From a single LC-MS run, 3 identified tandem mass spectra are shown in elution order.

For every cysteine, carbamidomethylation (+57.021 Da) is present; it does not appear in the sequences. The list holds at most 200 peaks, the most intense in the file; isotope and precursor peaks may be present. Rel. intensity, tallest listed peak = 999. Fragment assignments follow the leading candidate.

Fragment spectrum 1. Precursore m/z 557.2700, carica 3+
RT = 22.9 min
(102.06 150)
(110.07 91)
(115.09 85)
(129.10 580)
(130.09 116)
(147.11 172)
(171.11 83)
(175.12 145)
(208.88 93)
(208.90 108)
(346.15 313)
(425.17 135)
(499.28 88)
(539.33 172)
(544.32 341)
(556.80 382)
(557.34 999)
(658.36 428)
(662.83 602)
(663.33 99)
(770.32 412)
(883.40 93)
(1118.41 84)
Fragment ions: Imm-E at 102.06 | y1-H2O at 129.10 | y1-NH3 at 130.09 | y1 at 147.11 | b3 at 346.15 | internal-PPDD at 425.17 | y5 at 544.32 | y6 at 658.36 | y12^2+ at 662.83 | y12^2+ 13C at 663.33 | b7 at 770.32 | b8 at 883.40
Matches: {"KGCPPDDIENPRGSK": 0.90}
Molecular formula: C68H112N22O25S | Precursor error: -0.5 ppm

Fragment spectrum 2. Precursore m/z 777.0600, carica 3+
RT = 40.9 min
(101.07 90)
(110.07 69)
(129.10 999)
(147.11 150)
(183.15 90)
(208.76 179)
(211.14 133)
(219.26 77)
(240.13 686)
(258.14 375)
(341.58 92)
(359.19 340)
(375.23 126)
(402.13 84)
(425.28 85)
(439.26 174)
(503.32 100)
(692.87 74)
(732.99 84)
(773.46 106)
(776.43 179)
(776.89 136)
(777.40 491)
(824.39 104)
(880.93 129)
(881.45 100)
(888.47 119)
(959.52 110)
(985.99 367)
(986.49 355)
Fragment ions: Imm-Q at 101.07 | y1-H2O at 129.10 | y1 at 147.11 | internal-PL-CO at 183.15 | internal-PL at 211.14 | b2-H2O at 240.13 | b2 at 258.14 | b3 at 359.19 | y3 at 375.23 | internal-TPLI at 425.28 | internal-PLID at 439.26 | y4 at 503.32 | y7 at 773.46 | y15^2+ at 824.39 | y16^2+ at 880.93 | y8 at 888.47 | y9 at 959.52 | y18^2+ at 985.99 | y18^2+ 13C at 986.49
Matches: {"EKTPLIDLCDGQADQAAKVEK": 0.99}
Molecular formula: C98H165N27O36S | Precursor error: -2.1 ppm

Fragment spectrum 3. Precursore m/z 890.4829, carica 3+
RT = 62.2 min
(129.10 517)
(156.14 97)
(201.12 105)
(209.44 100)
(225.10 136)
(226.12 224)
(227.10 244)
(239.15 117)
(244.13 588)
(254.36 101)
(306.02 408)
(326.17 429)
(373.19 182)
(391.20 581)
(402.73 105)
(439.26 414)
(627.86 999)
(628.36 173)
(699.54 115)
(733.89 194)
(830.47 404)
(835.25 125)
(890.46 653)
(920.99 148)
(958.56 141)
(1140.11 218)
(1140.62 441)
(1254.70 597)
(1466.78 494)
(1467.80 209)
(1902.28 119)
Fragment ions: b2-H2O at 226.12 | b2-NH3 at 227.10 | b2 at 244.13 | internal-PEV at 326.17 | b3-H2O at 373.19 | b3 at 391.20 | y11^2+ at 627.86 | y11^2+ 13C at 628.36 | y13^2+ at 733.89 | y7 at 830.47 | y16^2+ at 920.99 | y8 at 958.56 | y20^2+ at 1140.11 | y10-NH3 at 1140.62 | y11 at 1254.70 | y13 at 1466.78 | y13 13C at 1467.80
Matches: {"DKFPEVIINFPDPAQKSDIVQLR": 0.90}
Molecular formula: C122H193N31O36 | Precursor error: +1.7 ppm

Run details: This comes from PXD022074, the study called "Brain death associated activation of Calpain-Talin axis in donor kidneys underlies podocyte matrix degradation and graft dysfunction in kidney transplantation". In terms of species, the sample is from Homo sapiens. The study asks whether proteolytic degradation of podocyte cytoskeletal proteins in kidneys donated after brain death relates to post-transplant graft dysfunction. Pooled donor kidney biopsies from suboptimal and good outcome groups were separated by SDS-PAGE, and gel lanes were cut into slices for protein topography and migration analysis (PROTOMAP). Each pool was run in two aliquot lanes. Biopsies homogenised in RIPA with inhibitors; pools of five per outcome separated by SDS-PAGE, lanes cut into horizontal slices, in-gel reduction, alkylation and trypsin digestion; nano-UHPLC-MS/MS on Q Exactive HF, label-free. Sample details: run type: fraction series; material: kidney cortex biopsy, pooled; fraction: gel slice 06. The digesting enzyme was trypsin. Spectrometer: Q Exactive HF.